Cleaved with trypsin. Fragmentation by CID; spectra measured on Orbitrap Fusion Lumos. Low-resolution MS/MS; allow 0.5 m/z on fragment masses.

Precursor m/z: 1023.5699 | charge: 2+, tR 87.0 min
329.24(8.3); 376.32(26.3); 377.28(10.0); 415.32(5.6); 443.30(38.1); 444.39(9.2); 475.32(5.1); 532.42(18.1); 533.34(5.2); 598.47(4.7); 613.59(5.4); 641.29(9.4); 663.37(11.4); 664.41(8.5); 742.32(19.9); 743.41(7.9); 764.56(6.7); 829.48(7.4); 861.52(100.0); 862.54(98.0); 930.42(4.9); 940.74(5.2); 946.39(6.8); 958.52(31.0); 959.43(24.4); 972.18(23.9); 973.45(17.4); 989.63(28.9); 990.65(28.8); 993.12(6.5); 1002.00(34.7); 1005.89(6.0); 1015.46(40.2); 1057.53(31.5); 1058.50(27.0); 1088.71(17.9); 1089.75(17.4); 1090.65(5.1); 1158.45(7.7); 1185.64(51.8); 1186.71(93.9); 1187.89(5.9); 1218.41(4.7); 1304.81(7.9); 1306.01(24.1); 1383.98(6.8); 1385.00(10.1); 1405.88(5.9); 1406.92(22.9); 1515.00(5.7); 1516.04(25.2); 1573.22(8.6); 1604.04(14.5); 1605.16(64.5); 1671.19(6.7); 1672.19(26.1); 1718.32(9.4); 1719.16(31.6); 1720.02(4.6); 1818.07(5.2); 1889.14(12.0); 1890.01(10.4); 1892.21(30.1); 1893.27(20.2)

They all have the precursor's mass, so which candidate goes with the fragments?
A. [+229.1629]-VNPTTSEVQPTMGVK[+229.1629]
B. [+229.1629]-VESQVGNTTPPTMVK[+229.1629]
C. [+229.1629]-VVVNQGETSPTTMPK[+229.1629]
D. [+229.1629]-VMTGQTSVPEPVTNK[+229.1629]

[+229.1629]-VNPTTSEVQPTMGVK[+229.1629], candidate A. Matched b and y ions per candidate: 23 for A, 6 for B, 7 for C and 5 for D.

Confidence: 0.99
Peak annotations: [(376.32, "y1"), (475.32, "y2"), (532.42, "y3"), (663.37, "y4"), (764.56, "y5"), (861.52, "y6"), (989.63, "y7"), (1088.71, "y8"), (1304.81, "y10"), (1405.88, "y11"), (1604.04, "y13"), (329.24, "b1"), (443.30, "b2"), (641.29, "b4"), (742.32, "b5"), (829.48, "b6"), (958.52, "b7"), (1057.53, "b8"), (1185.64, "b9"), (415.32, "a2"), (930.42, "a7"), (1015.46, "precursor-NH3 2+"), (444.39, "b2 13C"), (533.34, "y3 13C"), (743.41, "b5 13C")]